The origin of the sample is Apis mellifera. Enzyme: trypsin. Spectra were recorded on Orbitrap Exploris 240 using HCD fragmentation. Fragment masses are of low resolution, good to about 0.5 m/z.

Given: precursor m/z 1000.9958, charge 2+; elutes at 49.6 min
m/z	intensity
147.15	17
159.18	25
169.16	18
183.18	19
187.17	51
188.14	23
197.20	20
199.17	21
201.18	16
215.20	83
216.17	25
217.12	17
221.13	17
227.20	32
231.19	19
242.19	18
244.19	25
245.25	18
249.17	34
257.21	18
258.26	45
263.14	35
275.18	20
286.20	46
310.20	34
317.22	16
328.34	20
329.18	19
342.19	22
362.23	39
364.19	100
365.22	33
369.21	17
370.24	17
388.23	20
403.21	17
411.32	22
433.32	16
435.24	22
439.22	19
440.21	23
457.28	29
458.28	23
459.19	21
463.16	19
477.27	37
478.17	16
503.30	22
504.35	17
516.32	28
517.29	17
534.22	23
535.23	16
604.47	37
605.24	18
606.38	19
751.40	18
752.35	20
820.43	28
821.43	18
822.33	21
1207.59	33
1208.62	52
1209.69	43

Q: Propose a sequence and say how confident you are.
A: ITFDVAFPETEFTDIQK (very strong)

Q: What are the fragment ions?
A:
y1	147.15
y2	275.18
y3	388.23
y4	503.30
y6	751.40
y10	1207.59
y14 2+	820.43
b2	215.20
b3	362.23
b4	477.27
y2-H2O	257.21
b2-H2O	197.20
a2	187.17
y5 or y10 2+	604.47

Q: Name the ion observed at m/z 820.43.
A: The annotation at m/z 820.43 is y14 2+, which stands for the last 14 residues (DVAFPETEFTDIQK), charge 2+.